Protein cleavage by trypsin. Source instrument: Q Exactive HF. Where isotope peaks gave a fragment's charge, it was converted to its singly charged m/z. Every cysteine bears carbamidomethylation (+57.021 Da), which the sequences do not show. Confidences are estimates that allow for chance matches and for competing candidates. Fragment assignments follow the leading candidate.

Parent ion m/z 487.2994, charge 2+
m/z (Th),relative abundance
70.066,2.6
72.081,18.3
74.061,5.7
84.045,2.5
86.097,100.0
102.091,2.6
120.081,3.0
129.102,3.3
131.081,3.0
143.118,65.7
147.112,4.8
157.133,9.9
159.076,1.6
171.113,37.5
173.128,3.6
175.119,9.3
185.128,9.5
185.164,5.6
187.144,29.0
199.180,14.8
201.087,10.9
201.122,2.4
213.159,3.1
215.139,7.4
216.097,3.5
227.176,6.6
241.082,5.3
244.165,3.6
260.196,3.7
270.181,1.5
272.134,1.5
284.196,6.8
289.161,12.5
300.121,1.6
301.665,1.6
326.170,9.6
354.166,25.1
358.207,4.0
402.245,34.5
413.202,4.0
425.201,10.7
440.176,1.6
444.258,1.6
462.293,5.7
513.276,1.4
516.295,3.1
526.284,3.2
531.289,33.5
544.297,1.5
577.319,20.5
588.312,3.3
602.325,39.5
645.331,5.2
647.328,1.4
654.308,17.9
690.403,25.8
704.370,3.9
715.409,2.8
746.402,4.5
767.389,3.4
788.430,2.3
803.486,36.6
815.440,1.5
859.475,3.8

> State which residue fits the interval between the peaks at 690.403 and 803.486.
The gap comes to 113.083. The residue that fits is leucine or isoleucine (L/I), residue mass 113.084.

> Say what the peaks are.
Imm-V 72.08, Imm-T 74.06, Imm-L/I 86.10, y1-H2O 129.10, a2 143.12, y1 147.11, b2 171.11, internal VL-CO 185.16, internal TI-CO 187.14, internal LL-CO 199.18, internal VL 213.16, internal TI 215.14, internal LL 227.18, y2 260.20, b3 284.20, y5 2+ 289.16, y7 2+ 402.25, y4 462.29, y5 577.32, y6 690.40, y7 803.49

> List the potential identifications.
AVLLDTTIK
Reliability: 0.99

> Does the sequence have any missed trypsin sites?
Zero.

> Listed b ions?
b2 and b3.

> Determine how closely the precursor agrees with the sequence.
By calculation the m/z is 487.3001, which means an error of -1.3 ppm.